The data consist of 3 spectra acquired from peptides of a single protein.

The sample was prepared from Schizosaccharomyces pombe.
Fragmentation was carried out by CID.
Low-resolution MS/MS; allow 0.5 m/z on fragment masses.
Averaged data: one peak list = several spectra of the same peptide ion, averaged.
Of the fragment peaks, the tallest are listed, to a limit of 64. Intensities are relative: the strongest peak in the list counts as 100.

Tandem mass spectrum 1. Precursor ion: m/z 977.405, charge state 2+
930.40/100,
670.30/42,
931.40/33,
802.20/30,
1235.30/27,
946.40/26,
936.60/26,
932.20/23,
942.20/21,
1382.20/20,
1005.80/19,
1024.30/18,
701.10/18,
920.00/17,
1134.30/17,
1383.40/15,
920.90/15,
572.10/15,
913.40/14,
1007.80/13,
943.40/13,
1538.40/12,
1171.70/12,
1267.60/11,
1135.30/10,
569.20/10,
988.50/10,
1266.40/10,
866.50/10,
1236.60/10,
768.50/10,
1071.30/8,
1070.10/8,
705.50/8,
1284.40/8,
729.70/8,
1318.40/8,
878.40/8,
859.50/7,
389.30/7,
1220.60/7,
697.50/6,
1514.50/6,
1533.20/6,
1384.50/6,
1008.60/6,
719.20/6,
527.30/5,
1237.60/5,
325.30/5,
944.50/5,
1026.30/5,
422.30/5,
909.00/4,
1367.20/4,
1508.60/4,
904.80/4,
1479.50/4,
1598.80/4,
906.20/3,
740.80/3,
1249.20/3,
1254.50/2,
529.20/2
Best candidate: DGDGAGVM[Oxidation]TGM[Oxidation]PYTFM[Oxidation]QK (very strong)
Interpreted peaks: 422.30 (y3) | 569.20 (y4) | 572.10 (b7) | 670.30 (y5) | 701.10 (b8-H2O) | 719.20 (b8) | 802.20 (b9-H2O) | 913.40 (y7-NH3) | 920.00 (y17++) | 930.40 (y7) | 931.40 (y7 isotope) | 1024.30 (b11) | 1134.30 (y9) | 1135.30 (y9 isotope) | 1235.30 (y10) | 1266.40 (b13-H2O) | 1284.40 (b13) | 1367.20 (b14-H2O) | 1382.20 (y11) | 1514.50 (b15-H2O) | 1538.40 (y13)

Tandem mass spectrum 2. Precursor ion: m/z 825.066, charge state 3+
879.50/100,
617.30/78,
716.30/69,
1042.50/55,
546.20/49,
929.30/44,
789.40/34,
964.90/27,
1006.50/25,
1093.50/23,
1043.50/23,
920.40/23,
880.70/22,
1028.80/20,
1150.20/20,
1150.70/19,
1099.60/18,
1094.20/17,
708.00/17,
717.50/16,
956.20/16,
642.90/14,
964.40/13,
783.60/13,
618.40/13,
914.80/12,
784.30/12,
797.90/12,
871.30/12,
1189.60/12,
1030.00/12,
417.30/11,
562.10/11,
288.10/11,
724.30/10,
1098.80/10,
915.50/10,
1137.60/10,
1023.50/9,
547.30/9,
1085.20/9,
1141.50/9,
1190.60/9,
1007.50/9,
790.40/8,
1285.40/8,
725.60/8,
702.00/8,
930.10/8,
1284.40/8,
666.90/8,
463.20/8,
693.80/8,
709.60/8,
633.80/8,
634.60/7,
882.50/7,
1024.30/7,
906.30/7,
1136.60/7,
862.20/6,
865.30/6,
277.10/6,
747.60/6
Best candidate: FEGQPEHVVNFFYYVAEELR (very strong)
Interpreted peaks: 277.10 (b2) | 288.10 (y2) | 417.30 (y3) | 546.20 (y4) | 547.30 (y4 isotope) | 617.30 (y5) | 618.40 (y5 isotope) | 633.80 (b11-H2O++) | 642.90 (b11++) | 716.30 (y6 or b12++) | 797.90 (b13++) | 879.50 (y7 or b14++) | 906.30 (b8-H2O) | 929.30 (b15++) | 964.90 (b16++) | 1006.50 (y16++ or b9-NH3) | 1023.50 (b9) | 1024.30 (b9 isotope) | 1042.50 (y8) | 1043.50 (y8 isotope) | 1093.50 (b18++) | 1137.60 (b10) | 1150.20 (b19++) | 1189.60 (y9) | 1190.60 (y9 isotope) | 1284.40 (b11)

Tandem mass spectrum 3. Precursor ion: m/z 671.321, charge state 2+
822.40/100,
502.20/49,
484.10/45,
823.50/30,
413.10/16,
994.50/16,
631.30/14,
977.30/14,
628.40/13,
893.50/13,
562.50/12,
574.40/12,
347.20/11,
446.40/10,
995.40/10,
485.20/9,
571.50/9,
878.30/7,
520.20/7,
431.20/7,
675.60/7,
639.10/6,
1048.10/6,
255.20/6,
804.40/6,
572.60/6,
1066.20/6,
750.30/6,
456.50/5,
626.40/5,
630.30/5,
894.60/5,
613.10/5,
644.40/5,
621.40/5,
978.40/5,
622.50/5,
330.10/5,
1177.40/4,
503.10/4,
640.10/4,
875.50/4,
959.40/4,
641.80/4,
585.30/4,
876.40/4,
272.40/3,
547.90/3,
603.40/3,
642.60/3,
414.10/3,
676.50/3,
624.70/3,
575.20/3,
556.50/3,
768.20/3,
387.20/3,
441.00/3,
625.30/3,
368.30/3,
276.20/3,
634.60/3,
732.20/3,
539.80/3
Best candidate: EAM[Oxidation]TAFTQVAEK (very strong)
Interpreted peaks: 276.20 (y2) | 347.20 (y3) | 431.20 (b4-H2O) | 446.40 (y4) | 502.20 (b5-H2O) | 503.10 (b5-H2O isotope) | 520.20 (b5) | 562.50 (y10-H2O++) | 571.50 (y10++) | 574.40 (y5) | 750.30 (b7-H2O) | 804.40 (y7-H2O) | 822.40 (y7) | 823.50 (y7 isotope) | 875.50 (y8-H2O) | 878.30 (b8-H2O) | 893.50 (y8) | 894.60 (y8 isotope) | 977.30 (b9-H2O) | 994.50 (y9)

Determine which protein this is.
Glutamate synthase [NADH] (glt1, Q9C102).